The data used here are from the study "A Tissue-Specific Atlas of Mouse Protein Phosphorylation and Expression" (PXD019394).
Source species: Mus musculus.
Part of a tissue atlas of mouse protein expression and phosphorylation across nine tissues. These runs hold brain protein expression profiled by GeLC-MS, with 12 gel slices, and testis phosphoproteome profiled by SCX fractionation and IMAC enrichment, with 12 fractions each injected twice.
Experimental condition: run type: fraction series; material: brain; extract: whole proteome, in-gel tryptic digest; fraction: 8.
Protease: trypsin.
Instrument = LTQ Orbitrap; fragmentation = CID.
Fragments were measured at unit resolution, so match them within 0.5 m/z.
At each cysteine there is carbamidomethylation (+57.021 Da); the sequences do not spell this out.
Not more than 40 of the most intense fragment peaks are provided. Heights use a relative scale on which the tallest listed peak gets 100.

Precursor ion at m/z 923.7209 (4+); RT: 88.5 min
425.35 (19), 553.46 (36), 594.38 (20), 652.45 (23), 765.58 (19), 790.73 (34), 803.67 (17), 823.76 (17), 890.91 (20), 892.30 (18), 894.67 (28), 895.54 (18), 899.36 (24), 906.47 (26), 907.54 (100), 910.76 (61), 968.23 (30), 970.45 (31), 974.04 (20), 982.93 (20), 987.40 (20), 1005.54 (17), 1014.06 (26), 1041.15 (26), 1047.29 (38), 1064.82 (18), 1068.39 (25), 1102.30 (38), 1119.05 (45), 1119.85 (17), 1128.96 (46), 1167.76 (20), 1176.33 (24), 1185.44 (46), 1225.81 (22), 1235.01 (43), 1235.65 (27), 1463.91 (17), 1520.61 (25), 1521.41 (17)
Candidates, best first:
  LSGLTSTLPDTVLSHLFSQ(+0.98)EELVNNTELVQSYR 0.45
  LSGLTSTLPDTVLSHLFSQEELVN(+0.98)NTELVQSYR 0.10
  LSGLTSTLPDTVLSHLFSQEELVNN(+0.98)TELVQSYR 0.10
  LSGLTSTLPDTVLSHLFSQEELVNNTELVQSYR picked at isotope +1 0.05
Explained peaks (best match): 425.35 = y(3); 553.46 = y(4); 652.45 = y(5); 765.58 = y(6); 892.30 = b(17)^2; 894.67 = y(7); 895.54 = y(7) 13C; 974.04 = y(25)^3; 1064.82 = b(20)^2; 1128.96 = b(21)^2; 1167.76 = b(12)-18; 1185.44 = b(22)^2 or b(12); 1235.01 = b(23)^2